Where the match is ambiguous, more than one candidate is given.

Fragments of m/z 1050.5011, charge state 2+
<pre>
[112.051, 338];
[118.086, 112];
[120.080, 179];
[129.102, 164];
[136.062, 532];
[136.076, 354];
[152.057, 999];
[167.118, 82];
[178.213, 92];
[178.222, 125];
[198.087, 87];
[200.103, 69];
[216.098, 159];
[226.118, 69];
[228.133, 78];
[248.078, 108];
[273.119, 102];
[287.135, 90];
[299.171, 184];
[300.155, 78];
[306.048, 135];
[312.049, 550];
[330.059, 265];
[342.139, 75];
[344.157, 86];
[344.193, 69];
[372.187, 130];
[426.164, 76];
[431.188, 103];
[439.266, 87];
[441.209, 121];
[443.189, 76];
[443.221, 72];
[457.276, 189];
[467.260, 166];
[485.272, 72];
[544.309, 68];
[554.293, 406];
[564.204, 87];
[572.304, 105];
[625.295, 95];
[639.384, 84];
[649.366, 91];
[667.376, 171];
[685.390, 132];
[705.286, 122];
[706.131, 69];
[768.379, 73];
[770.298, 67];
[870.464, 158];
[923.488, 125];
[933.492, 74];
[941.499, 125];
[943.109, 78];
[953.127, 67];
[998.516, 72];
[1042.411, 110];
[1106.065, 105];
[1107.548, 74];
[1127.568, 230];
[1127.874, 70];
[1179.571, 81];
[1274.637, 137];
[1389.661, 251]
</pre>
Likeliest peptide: LGSGGLSIGQAGEFDYSGSQAV
Confidence: 99%
Next best: none close
Modified residues: none
Chemical formula: C90H138N24O34
Calculated monoisotopic mass: 2098.9807 Da
Mass error: +3.3 ppm
Matched intensity: 42%
Bond coverage: 11 of 21
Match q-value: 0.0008
Measured neutral mass: 2098.988 Da
Assigned peaks:
ion	m/z
y1	118.086
b5	372.187
b6	485.272
b7	572.304
b8	685.390
b10	870.464
b11	941.499
b12	998.516
b13	1127.568
b14	1274.637
b15	1389.661
y3-H2O	299.171
y3-NH3	300.155
y5-H2O	443.221
b6-H2O	467.260
b7-H2O	554.293
b8-H2O	667.376
b11-H2O	923.488
a5	344.193
a6	457.276
a7	544.309
internal GGL	228.133
internal GSQ	273.119
internal SQA	287.135
internal GSQA	344.157
internal FDY	426.164
immonium F	120.080
immonium Y	136.076

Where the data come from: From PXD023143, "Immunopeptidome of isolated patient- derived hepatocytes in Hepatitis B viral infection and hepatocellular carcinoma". The biological source of the sample is Homo sapiens. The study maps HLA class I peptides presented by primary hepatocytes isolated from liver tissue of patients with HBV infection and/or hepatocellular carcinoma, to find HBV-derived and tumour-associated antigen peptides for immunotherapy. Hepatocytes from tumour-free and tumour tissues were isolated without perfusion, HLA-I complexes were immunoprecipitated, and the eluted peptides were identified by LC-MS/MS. HLA-I immunoprecipitation from isolated hepatocytes; peptides eluted with 0.15% TFA, 10 kDa filtered, C18/HLB desalted; nanoLC (50 cm C18, 2 h gradient) on Orbitrap Fusion Lumos, positive mode, DDA with HCD fragmentation. Sample details: extract: HLA-I bound peptides (immunoprecipitation). The peptides were not produced by a protease digestion step. Acquisition details: instrument Orbitrap Fusion Lumos, fragmentation HCD.